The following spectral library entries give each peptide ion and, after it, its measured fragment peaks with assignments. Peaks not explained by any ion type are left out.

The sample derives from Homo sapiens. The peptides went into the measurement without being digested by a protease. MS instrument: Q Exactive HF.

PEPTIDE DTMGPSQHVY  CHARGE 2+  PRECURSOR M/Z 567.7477
918.412:290 <y8>, 787.375:999 <y7>, 770.344:47 <y7-NH3>, 769.364:74 <y7-H2O>, 730.353:702 <y6>, 633.303:90 <y5>, 549.280:214 <int PSQHV>, 546.271:60 <y4>, 459.711:78 <y8^2+>, 450.209:110 <int PSQH>
418.211:174 <y3>, 405.143:45 <b4>, 394.193:46 <y7^2+>, 330.113:144 <b3-H2O>, 237.135:74 <int HV>, 217.083:286 <b2>, 199.072:125 <b2-H2O>, 189.087:293 <a2>, 189.071:28 <int MG>, 182.082:53 <y1>
136.076:38 <imm. Y>, 110.072:51 <imm. H>, 104.053:497 <imm. M>, 101.072:32 <imm. Q>
P(correct): 0.99

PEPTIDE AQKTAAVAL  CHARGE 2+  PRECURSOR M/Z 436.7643
670.388:140 <b7>, 652.377:49 <b7-H2O>, 571.319:294 <b6>, 500.283:50 <b5>, 372.223:63 <int KTAA>, 343.197:60 <int TAAV>, 244.129:68 <int TAA>, 203.139:793 <y2>, 200.103:106 <b2>, 185.128:51 <y2-H2O>
171.113:74 <int AV>, 143.118:57 <int AV-CO>, 132.102:999 <y1>, 101.071:51 <imm. Q>, 86.097:960 <imm. L/I>, 84.081:259 <imm. K-NH3>, 84.045:53 <imm. Q-NH3>, 74.061:48 <imm. T>, 72.081:862 <imm. V>
P(correct): 0.99